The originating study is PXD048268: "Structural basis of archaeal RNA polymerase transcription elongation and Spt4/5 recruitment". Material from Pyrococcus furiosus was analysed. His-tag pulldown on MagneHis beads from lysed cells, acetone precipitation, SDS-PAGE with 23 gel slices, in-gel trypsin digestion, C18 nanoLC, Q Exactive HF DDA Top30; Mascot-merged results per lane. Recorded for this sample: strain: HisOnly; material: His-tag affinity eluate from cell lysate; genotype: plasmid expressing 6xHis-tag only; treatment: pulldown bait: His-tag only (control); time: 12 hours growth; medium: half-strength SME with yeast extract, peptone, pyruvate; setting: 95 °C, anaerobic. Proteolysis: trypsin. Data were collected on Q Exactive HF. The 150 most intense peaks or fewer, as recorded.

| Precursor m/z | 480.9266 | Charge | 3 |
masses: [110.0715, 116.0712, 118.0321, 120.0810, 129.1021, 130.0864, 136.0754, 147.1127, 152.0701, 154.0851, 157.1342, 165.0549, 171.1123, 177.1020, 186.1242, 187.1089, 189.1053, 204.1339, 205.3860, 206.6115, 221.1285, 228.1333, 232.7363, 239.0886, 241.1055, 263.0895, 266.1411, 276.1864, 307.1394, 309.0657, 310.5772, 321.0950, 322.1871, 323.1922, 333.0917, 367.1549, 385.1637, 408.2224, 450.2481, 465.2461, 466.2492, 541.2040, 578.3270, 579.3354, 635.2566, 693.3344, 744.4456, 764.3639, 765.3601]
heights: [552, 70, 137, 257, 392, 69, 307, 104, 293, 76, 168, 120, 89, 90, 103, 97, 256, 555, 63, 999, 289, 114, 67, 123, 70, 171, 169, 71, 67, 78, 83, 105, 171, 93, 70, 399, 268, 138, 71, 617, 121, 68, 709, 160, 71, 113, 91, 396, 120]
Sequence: AIHQENAVLGGFGK
Estimated confidence: very high, 99%
Close rivals: -
Calculated mass: 1439.7521 Da
Precursor error: +4.1 ppm
Explained intensity: 51%
Protein match: Sulfhydrogenase 1 subunit alpha (hydA, E7FI44)
Location: 158-171
Organism: Pyrococcus furiosus
Observed mass: 1439.758 Da
Residues whose order the peaks leave open: A1-H3, E5-N6, G11-F12
Matched peaks: 110.0715 [immonium H] | 120.0810 [immonium F] | 129.1021 [y1-18] | 130.0864 [y1-17] | 147.1127 [y1] | 157.1342 [a2] | 171.1123 [internal AV] | 186.1242 [y2-18] | 187.1089 [y2-17] | 204.1339 [y2] | 228.1333 [internal LGG] | 322.1871 [b3] | 408.2224 [y4] | 450.2481 [b4] | 465.2461 [y5] | 466.2492 [y5 M+1] | 578.3270 [y6] | 579.3354 [y6 M+1] | 693.3344 [b6] | 764.3639 [b7]